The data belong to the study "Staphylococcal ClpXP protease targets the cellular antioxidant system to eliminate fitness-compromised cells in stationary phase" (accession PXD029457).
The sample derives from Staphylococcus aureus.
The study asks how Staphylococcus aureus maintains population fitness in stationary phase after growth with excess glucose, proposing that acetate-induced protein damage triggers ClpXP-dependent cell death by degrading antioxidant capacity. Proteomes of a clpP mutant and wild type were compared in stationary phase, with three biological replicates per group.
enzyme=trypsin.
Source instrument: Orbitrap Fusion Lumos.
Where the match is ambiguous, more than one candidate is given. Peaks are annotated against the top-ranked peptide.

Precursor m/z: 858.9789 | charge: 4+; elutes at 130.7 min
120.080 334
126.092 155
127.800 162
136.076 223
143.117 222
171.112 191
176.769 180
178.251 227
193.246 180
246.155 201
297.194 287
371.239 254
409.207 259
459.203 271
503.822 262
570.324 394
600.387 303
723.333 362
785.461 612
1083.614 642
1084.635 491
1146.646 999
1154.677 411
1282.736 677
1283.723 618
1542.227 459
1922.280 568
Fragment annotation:
y2+ +AR 246.16
y6+ 600.39
y8+ +NA 785.46
y11+ +GAK[+42.0106] 1083.61
y12+ +A 1154.68
y14+ +GA 1282.74
b2+ +GL 171.11
a2+ 143.12
K(ac)-NH3 immonium 126.09
Top hit: GLDSLLSIVQM[+15.9949]PGGIPVATTAIGAAGAK[+42.0106]NAGILAAR, probability 20% / GIDSLLSIVQM[+15.9949]PGGIPVATTAIGAAGAK[+42.0106]NAGILAAR, probability 20%
Observed mass: 3431.886 Da